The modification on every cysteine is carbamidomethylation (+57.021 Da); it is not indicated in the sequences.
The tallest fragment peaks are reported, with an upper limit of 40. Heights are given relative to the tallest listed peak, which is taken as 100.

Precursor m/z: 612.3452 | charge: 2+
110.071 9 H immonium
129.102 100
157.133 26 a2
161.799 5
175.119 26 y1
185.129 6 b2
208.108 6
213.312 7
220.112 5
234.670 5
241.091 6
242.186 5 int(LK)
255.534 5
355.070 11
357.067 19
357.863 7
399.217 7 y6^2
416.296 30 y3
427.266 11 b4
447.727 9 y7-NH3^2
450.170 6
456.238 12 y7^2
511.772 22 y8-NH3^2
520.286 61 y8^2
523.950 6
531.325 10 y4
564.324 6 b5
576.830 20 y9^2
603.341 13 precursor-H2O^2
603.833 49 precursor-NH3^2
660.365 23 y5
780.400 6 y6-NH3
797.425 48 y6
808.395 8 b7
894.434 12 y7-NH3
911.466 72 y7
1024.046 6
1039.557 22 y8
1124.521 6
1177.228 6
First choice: ALKNHEDKIR (almost certain)
Mods: none; Elemental formula: C52H90N18O16; Explained intensity: 71%; Bond coverage: 8 of 9; Taxon: Mus musculus; Residues whose order the peaks leave open: K8-I9

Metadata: The sample was taken from Mus musculus. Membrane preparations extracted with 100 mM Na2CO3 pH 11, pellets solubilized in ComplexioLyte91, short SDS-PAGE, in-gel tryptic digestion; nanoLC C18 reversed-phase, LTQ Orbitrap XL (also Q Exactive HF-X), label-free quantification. Experimental condition: genotype: wild type; material: lung; extract: integral membrane fraction (carbonate-extracted); time: adult. Digestion protease: trypsin.